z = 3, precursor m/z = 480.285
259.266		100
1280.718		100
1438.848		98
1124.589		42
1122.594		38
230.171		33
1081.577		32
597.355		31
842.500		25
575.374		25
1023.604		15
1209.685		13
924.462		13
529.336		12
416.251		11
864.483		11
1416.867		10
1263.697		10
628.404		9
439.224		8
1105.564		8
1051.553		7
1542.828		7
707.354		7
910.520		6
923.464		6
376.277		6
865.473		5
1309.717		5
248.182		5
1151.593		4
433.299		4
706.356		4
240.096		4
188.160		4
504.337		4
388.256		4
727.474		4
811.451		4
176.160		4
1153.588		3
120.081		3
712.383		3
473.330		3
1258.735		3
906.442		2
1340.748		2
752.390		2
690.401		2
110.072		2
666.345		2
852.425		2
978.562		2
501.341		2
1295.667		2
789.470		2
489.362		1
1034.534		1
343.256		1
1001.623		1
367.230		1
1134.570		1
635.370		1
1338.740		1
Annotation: 376.277 -> y1 +K(tmt) | 433.299 -> y2 +G | 504.337 -> y3 +A | 575.374 -> y4 +A | 712.383 -> y5 +D(na) | 811.451 -> y6 +V | 910.520 -> y7 +V | 1023.604 -> y8 +L | 416.251 -> b1 +(tmt)-W | 529.336 -> b2 +L | 628.404 -> b3 +V | 727.474 -> b4 +V | 864.483 -> b5 +D(na) | 388.256 -> a1 | 501.341 -> a2 | 1438.848 -> p | 230.171 -> intact tag
Suggested sequence: (tmt)-WLVVDAAGK(tmt) + a sodium ion in place of a proton (+21.982 Da) (site open)
Probability correct: 0.90
From protein: Large ribosomal subunit protein uL13 (rplM, P70974) | Residues: 16-24 | Species: Bacillus subtilis | Precursor neutral mass: 1437.833 Da

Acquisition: This sample is of Bacillus subtilis PY79 origin. The sample: strain: PY79; material: mature spores; extract: high pH reversed-phase peptide fraction; fraction: 7. Digested with trypsin. Instrument of acquisition: Orbitrap Fusion.